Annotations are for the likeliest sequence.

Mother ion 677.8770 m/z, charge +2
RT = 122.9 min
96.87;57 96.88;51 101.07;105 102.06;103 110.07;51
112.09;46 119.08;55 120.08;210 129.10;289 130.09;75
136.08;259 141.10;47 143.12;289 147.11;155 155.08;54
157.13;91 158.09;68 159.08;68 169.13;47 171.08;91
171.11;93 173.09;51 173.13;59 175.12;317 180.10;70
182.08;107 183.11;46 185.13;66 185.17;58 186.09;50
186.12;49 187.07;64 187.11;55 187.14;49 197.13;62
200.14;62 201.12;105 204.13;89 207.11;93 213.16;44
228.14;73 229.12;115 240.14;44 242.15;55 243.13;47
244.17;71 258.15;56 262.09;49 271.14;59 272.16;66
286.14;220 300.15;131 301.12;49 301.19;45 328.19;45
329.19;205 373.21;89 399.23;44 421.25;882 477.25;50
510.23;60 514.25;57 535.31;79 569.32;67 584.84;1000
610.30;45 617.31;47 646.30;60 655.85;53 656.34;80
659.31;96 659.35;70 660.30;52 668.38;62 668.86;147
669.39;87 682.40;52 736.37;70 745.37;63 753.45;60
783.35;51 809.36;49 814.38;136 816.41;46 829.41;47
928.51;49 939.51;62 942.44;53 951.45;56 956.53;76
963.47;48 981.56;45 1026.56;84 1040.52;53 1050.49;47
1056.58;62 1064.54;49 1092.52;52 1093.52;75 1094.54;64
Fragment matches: y1 = 175.12, y3 = 329.19, y8++ = 421.25, y9 = 956.53, y10++ = 535.31, y11++ = 584.84, b2 = 187.07, b3 = 286.14, b4 = 399.23, b5 = 514.25, b10 = 1026.56, y1-NH3 = 158.09, y5-NH3 = 569.32, y6-NH3 = 682.40, y9-NH3 = 939.51, a2 = 159.08, a3 = 258.15, internal LDA = 300.15, internal DVL = 328.19, imm R-NH3 = 112.09
Plausible peptides: {"ADVLDAALTRPGR": 0.99}
Modifications: none | Elemental formula: C57H99N19O19 | Error: +2.2 ppm | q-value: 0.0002 | Precursor neutral mass: 1353.739 Da | Order not shown by the fragments: A1-D2, A6-R10, P11-G12

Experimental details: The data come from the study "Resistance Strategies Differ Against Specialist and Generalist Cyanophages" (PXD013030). The sample: organism: Synechococcus; treatment: cyanophage infection. The enzyme used for digestion was trypsin. The instrument in this experiment was Q Exactive; ions were fragmented by HCD.